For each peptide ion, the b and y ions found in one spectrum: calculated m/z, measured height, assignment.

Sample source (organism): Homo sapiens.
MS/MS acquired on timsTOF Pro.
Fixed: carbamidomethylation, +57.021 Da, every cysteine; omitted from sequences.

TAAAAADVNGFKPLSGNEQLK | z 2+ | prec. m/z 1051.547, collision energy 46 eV
m=244.129 h=100 "b3"
m=315.166 h=28 "b4"
m=386.203 h=53 "b5"
m=572.267 h=73 "b7"
m=671.336 h=43 "b8"
m=688.362 h=56 "y6"
m=775.394 h=47 "y7"
m=785.379 h=33 "b9"
m=888.479 h=35 "y8"
m=985.531 h=13 "y9"
m=989.469 h=61 "b11"
m=1113.626 h=94 "y10"
m=1117.564 h=14 "b12"
m=1431.759 h=13 "y13"

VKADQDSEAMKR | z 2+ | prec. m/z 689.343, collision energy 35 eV
m=299.208 h=75 "b3"
m=414.235 h=100 "b4"
m=434.254 h=67 "y3"
m=505.292 h=81 "y4"
m=657.320 h=70 "b6"
m=721.366 h=66 "y6"
m=836.393 h=16 "y7"
m=944.432 h=31 "b9"
m=964.452 h=83 "y8"
m=1079.479 h=50 "y9"
m=1150.516 h=95 "y10"

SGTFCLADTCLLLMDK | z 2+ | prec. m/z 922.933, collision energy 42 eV
m=246.108 h=27 "b3"
m=262.140 h=43 "y2"
m=393.177 h=33 "b4"
m=393.180 h=100 "y3"
m=506.264 h=64 "y4"
m=553.208 h=48 "b5"
m=619.348 h=97 "y5"
m=666.292 h=57 "b6"
m=732.432 h=24 "y6"
m=737.329 h=18 "b7"
m=852.356 h=7 "b8"
m=892.463 h=32 "y7"
m=993.511 h=8 "y8"
m=1108.538 h=60 "y9"
m=1179.575 h=42 "y10"
m=1226.518 h=37 "b11"
m=1292.659 h=9 "y11"
m=1452.686 h=8 "b13"
m=1452.690 h=8 "y12"
m=1583.727 h=33 "b14"

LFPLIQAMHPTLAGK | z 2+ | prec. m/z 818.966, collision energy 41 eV
m=204.134 h=45 "y2"
m=261.160 h=14 "b2"
m=275.171 h=40 "y3"
m=358.213 h=30 "b3"
m=388.255 h=35 "y4"
m=471.297 h=22 "b4"
m=489.303 h=23 "y5"
m=584.381 h=13 "b5"
m=586.356 h=100 "y6"
m=712.439 h=13 "b6"
m=723.415 h=43 "y7"
m=783.476 h=11 "b7"
m=854.455 h=15 "y8"
m=914.517 h=24 "b8"
m=925.492 h=30 "y9"
m=1051.576 h=6 "b9"
m=1053.551 h=27 "y10"
m=1148.629 h=15 "b10"
m=1166.635 h=34 "y11"
m=1249.676 h=20 "b11"
m=1376.772 h=21 "y13"

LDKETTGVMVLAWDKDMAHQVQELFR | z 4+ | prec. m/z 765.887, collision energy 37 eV
m=322.187 h=36 "y2"
m=357.213 h=43 "b3"
m=373.190 h=41 "b7(2+)"
m=396.224 h=8 "y6(2+)"
m=422.724 h=23 "b8(2+)"
m=435.271 h=47 "y3"
m=486.256 h=8 "b4"
m=488.244 h=38 "b9(2+)"
m=528.783 h=79 "y8(2+)"
m=537.779 h=66 "b10(2+)"
m=564.301 h=39 "y9(2+)"
m=564.314 h=35 "y4"
m=587.304 h=29 "b5"
m=594.321 h=52 "b11(2+)"
m=629.822 h=64 "y10(2+)"
m=688.351 h=19 "b6"
m=692.373 h=25 "y5"
m=745.373 h=40 "b7"
m=751.383 h=59 "y12(2+)"
m=791.441 h=38 "y6"
m=808.896 h=22 "y13(2+)"
m=844.440 h=63 "b15(2+)"
m=844.441 h=25 "b8"
m=901.936 h=84 "y14(2+)"
m=901.953 h=39 "b16(2+)"
m=919.500 h=17 "y7"
m=937.454 h=39 "y15(2+)"
m=975.482 h=17 "b9"
m=993.996 h=100 "y16(2+)"
m=1002.992 h=35 "b18(2+)"
m=1043.531 h=22 "y17(2+)"
m=1056.558 h=32 "y8"
m=1071.522 h=33 "b19(2+)"
m=1074.550 h=8 "b10"
m=1109.051 h=59 "y18(2+)"
m=1127.596 h=60 "y9"
m=1135.551 h=35 "b20(2+)"
m=1187.634 h=35 "b11"
m=1258.636 h=8 "y10"
m=1258.671 h=9 "b12"
m=1501.758 h=9 "y12"

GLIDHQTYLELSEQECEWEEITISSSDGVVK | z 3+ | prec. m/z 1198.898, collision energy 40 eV
m=246.181 h=69 "y2"
m=402.271 h=55 "y4"
m=517.298 h=72 "y5"
m=585.793 h=68 "b10(2+)"
m=604.330 h=25 "y6"
m=642.335 h=62 "b11(2+)"
m=691.362 h=41 "y7"
m=765.389 h=79 "b7"
m=778.394 h=100 "y8"
m=878.923 h=54 "b15(2+)"
m=891.478 h=39 "y9"
m=919.927 h=55 "y16(2+)"
m=928.452 h=14 "b8"
m=958.938 h=53 "b16(2+)"
m=992.526 h=33 "y10"
m=1023.460 h=39 "b17(2+)"
m=1041.536 h=42 "b9"
m=1105.610 h=11 "y11"
m=1112.999 h=48 "y19(2+)"
m=1116.499 h=65 "b18(2+)"
m=1156.515 h=92 "y20(2+)"
m=1170.579 h=51 "b10"
m=1181.021 h=30 "b19(2+)"
m=1213.057 h=95 "y21(2+)"
m=1234.652 h=12 "y12"
m=1245.542 h=38 "b20(2+)"
m=1277.579 h=25 "y22(2+)"
m=1302.084 h=97 "b21(2+)"
m=1352.608 h=83 "b22(2+)"
m=1363.695 h=27 "y13"
m=1370.695 h=47 "b12"
m=1409.150 h=44 "b23(2+)"
m=1452.666 h=65 "b24(2+)"
m=1466.176 h=43 "y25(2+)"

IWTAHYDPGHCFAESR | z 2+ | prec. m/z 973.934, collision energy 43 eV
m=262.151 h=34 "y2"
m=300.171 h=88 "b2"
m=391.194 h=23 "y3"
m=401.218 h=9 "b3"
m=462.231 h=25 "y4"
m=472.255 h=32 "b4"
m=609.299 h=54 "y5"
m=609.314 h=100 "b5"
m=769.330 h=43 "y6"
m=772.378 h=36 "b6"
m=887.405 h=52 "b7"
m=1060.463 h=61 "y9"
m=1175.490 h=9 "y10"
m=1338.553 h=20 "y11"

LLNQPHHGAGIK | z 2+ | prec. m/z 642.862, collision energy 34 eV
m=317.218 h=100 "y3"
m=445.277 h=66 "y5"
m=582.336 h=36 "y6"
m=719.395 h=41 "y7"
m=816.448 h=84 "y8"
m=897.469 h=100 "b8"
m=944.506 h=67 "y9"

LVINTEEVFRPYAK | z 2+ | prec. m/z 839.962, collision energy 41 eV
m=213.160 h=32 "b2"
m=218.150 h=53 "y2"
m=326.244 h=50 "b3"
m=381.213 h=21 "y3"
m=440.287 h=68 "b4"
m=478.266 h=100 "y4"
m=541.334 h=88 "b5"
m=634.367 h=68 "y5"
m=670.377 h=41 "b6"
m=781.436 h=80 "y6"
m=799.420 h=9 "b7"
m=880.504 h=41 "y7"
m=898.488 h=60 "b8"
m=1009.547 h=57 "y8"
m=1045.556 h=21 "b9"
m=1138.589 h=32 "y9"
m=1201.658 h=10 "b10"
m=1239.637 h=39 "y10"
m=1353.680 h=49 "y11"
m=1466.764 h=44 "y12"

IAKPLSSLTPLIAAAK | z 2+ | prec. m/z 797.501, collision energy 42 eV
m=218.150 h=45 "y2"
m=313.223 h=98 "b3"
m=360.224 h=29 "y4"
m=410.276 h=54 "b4"
m=473.308 h=68 "y5"
m=610.392 h=32 "b6"
m=683.445 h=33 "y7"
m=697.424 h=100 "b7"
m=784.493 h=72 "y8"
m=810.508 h=27 "b8"
m=897.577 h=66 "y9"
m=911.556 h=68 "b9"
m=984.609 h=50 "y10"
m=1071.641 h=27 "y11"
m=1281.778 h=72 "y13"

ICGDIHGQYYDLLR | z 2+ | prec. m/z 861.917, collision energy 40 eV
m=274.122 h=68 "b2"
m=288.203 h=30 "y2"
m=401.287 h=73 "y3"
m=446.170 h=97 "b4"
m=516.314 h=35 "y4"
m=559.254 h=31 "b5"
m=679.377 h=19 "y5"
m=696.313 h=62 "b6"
m=753.335 h=9 "b7"
m=842.441 h=62 "y6"
m=881.393 h=21 "b8"
m=970.499 h=21 "y7"
m=1027.521 h=100 "y8"
m=1164.580 h=50 "y9"
m=1277.664 h=38 "y10"
m=1449.712 h=21 "y12"
m=1548.715 h=26 "b13"

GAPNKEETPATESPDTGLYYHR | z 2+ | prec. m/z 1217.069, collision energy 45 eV
m=312.178 h=100 "y2"
m=468.257 h=66 "b5"
m=597.299 h=39 "b6"
m=726.342 h=47 "b7"
m=827.389 h=54 "b8"
m=909.458 h=85 "y7"
m=1121.537 h=46 "y9"
m=1208.569 h=22 "y10"
m=1312.602 h=17 "b13"

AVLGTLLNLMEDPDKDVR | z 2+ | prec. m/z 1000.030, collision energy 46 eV
m=274.187 h=85 "y2"
m=284.197 h=67 "b3"
m=341.218 h=53 "b4"
m=389.214 h=74 "y3"
m=442.266 h=92 "b5"
m=517.309 h=65 "y4"
m=555.350 h=100 "b6"
m=632.336 h=47 "y5"
m=668.434 h=15 "b7"
m=729.389 h=96 "y6"
m=782.477 h=23 "b8"
m=844.416 h=55 "y7"
m=895.561 h=42 "b9"
m=973.458 h=11 "y8"
m=1104.499 h=33 "y9"
m=1155.644 h=26 "b11"
m=1217.583 h=23 "y10"
m=1270.671 h=23 "b12"
m=1331.626 h=27 "y11"